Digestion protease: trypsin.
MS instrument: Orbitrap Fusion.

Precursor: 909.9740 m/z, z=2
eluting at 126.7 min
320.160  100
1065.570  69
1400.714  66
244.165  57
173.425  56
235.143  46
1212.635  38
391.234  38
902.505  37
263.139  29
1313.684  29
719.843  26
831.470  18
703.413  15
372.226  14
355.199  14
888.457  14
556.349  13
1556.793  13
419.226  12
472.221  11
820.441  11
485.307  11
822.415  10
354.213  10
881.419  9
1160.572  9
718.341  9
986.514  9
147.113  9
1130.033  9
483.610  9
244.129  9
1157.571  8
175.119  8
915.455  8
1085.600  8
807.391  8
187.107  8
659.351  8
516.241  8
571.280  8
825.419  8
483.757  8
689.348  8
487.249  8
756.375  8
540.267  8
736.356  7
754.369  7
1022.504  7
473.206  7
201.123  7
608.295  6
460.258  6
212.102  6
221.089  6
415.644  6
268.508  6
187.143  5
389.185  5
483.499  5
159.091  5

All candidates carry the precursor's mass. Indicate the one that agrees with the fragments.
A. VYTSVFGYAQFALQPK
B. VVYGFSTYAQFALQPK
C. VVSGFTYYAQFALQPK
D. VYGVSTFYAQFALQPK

D, i.e. VYGVSTFYAQFALQPK. Ion matches (b and y): 12 for A, 12 for B, 10 for C and 17 for D.

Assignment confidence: secure, 99%
Ions assigned: 147.113 -> y1+ | 187.107 -> VS internal | 221.089 -> YG internal | 235.143 -> a2+ | 244.129 -> GVS internal | 244.165 -> y2+ | 263.139 -> b2+ | 320.160 -> b3+ | 354.213 -> y3-H2O+ | 355.199 -> y3-NH3+ | 372.226 -> y3+ | 391.234 -> a4+ | 419.226 -> b4+ | 485.307 -> y4+ | 556.349 -> y5+ | 703.413 -> y6+ | 736.356 -> b7-H2O+ | 754.369 -> b7+ | 831.470 -> y7+ | 902.505 -> y8+ | 1065.570 -> y9+ | 1212.635 -> y10+ | 1313.684 -> y11+ | 1400.714 -> y12+ | 1556.793 -> y14+